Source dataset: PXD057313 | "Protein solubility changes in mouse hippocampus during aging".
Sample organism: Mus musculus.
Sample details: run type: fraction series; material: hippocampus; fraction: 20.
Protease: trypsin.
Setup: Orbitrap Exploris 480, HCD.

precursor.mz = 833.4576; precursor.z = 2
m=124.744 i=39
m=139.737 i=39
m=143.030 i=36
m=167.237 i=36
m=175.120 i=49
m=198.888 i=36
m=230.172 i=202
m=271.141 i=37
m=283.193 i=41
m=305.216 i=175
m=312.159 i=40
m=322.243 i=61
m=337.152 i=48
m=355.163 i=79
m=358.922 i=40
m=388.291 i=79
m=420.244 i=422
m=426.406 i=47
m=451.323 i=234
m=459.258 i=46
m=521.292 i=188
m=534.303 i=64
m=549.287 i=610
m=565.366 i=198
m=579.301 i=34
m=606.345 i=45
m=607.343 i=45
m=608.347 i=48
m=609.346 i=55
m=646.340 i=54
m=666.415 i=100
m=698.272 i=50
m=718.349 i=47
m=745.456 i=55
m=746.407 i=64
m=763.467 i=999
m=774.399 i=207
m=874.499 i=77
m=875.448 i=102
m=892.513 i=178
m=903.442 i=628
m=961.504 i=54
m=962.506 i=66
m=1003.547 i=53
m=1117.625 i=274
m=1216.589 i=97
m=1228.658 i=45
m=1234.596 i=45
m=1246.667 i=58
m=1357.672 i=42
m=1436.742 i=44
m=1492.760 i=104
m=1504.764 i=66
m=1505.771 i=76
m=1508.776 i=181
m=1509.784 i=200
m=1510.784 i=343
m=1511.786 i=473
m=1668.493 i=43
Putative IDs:
* [+304.2071]-DEPQEPTNK[+304.2071], 0.99
Formula: C59[13C]14H118N14[15N]4O25
Monoisotopic mass: 1664.8867 Da
Matched intensity: 61%
From protein: Nucleoprotein TPR (Tpr, F6ZDS4)
Residues: 1699-1707
Organism: Mus musculus
Order not fixed by the main ion series: none
Peak identities:
451.323: y1
565.366: y2
666.415: y3
763.467: y4
892.513: y5
1117.625: y7
1246.667: y8
420.244: b1
549.287: b2
646.340: b3
774.399: b4
903.442: b5
745.456: y4-H2O
874.499: y5-H2O
1003.547: y6-NH3
1228.658: y8-H2O
521.292: a2
746.407: a4
875.448: a5
337.152: internal-EPQ-H2O
355.163: internal-EPQ
305.216: cleaved tag